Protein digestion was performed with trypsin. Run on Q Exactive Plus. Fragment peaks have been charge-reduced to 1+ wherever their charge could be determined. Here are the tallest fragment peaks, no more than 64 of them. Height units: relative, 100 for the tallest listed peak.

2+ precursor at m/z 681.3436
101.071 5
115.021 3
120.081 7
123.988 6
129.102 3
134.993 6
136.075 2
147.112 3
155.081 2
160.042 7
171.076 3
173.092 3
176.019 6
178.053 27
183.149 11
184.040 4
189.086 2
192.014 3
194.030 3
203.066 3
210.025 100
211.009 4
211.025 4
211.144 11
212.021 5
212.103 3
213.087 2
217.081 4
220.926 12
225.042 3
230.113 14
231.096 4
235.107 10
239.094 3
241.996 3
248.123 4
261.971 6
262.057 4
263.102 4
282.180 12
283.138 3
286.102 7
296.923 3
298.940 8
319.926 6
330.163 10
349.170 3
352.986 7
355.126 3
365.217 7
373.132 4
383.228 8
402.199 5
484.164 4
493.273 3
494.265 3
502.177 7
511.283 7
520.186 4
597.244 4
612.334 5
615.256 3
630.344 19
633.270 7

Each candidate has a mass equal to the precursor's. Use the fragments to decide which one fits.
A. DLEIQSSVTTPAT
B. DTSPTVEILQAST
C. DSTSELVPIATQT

DSTSELVPIATQT, listed as C. Matched b and y fragment ions: 0 for A, 1 for B and 6 for C.

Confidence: almost certain
What each peak is:
* 101.071 = imm(Q)
* 203.066 = b2
* 230.113 = y2-18
* 231.096 = y2-17
* 248.123 = y2
* 286.102 = b3-18
* 349.170 = y3
* 373.132 = b4-18
* 402.199 = y4-18
* 502.177 = b5-18
* 520.186 = b5
* 612.334 = y6-18
* 615.256 = b6-18
* 630.344 = y6
* 633.270 = b6